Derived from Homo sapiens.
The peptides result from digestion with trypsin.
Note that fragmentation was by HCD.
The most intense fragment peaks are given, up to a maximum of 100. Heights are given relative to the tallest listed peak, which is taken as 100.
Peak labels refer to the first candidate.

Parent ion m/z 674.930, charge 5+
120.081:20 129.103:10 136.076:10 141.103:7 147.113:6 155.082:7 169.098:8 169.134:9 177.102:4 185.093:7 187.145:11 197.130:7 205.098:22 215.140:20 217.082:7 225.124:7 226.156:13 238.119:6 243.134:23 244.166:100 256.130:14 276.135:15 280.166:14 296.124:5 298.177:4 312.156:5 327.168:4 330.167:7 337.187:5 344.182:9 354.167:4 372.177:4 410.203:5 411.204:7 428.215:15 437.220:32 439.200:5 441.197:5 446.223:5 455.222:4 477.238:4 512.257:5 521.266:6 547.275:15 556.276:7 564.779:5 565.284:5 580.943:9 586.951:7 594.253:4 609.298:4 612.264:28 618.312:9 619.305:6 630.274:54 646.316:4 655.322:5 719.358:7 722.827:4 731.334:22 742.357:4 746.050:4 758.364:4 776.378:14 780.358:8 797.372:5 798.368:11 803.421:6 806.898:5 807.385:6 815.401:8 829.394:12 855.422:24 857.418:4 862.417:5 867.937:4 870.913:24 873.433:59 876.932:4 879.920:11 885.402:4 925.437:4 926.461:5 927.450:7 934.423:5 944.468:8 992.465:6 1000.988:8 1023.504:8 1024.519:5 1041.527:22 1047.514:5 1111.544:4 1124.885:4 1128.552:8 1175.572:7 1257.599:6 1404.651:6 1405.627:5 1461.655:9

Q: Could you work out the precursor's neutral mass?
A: The expression (m/z − 1.00728) × 5 evaluates to 3369.614 Da.

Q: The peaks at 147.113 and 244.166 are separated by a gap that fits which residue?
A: Peak-to-peak difference 97.053; matches proline (P), residue mass 97.053.

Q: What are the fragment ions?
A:
147.113,y1
244.166,y2
446.223,y4
547.275,y5
618.312,y6
719.358,y7
776.378,y8
873.433,y9
437.220,y9++
944.468,y10
1041.527,y11
521.266,y11++
1128.552,y12
564.779,y12++
1257.599,y13
806.898,y16++
857.418,y17++
205.098,b2
276.135,b3
439.200,b4
797.372,b7
934.423,b8
1047.514,b9
1175.572,b10
1404.651,b12
1461.655,b13
731.334,b13++
829.394,b15++
879.920,b16++
1000.988,b18++
129.103,y1-H2O
226.156,y2-H2O
428.215,y4-H2O
758.364,y8-H2O
855.422,y9-H2O
926.461,y10-H2O
927.450,y10-NH3
1023.504,y11-H2O
512.257,y11-H2O++
1111.544,y12-NH3
556.276,y12-NH3++
722.827,b13-NH3++
870.913,b16-H2O++
992.465,b18-NH3++
177.102,a2
411.204,a4
141.103,internal PA-CO
155.082,internal GP
169.098,internal PA
169.134,internal PV-CO
185.093,internal SP
187.145,internal TI-CO
197.130,internal PV
215.140,internal TI
217.082,internal ES
225.124,internal IE-H2O
238.119,internal SPA-H2O
243.134,internal IE
256.130,internal SPA
280.166,internal PVT-H2O
298.177,internal PVT
312.156,internal LES-H2O
327.168,internal APGT
330.167,internal LES
344.182,internal TIE
354.167,internal ELE-H2O
372.177,internal ELE
120.081,imm F
136.076,imm Y
565.284,y12++ M+1

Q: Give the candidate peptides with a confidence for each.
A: FGAYMQVHIQNDGPVTIELESPAPGTATSDPK
Posterior probability: 0.99

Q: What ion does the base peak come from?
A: The annotation at m/z 244.166 is y2, which stands for the last 2 residues (PK), charge 1+.

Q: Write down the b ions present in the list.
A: b2, b3, b4, b7, b8, b9, b10, b12, b13, b15, b16 and b18.

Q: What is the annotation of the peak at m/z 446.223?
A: m/z: 446.223 | Ion: y4 | Description: the last 4 residues (SDPK), charge 1+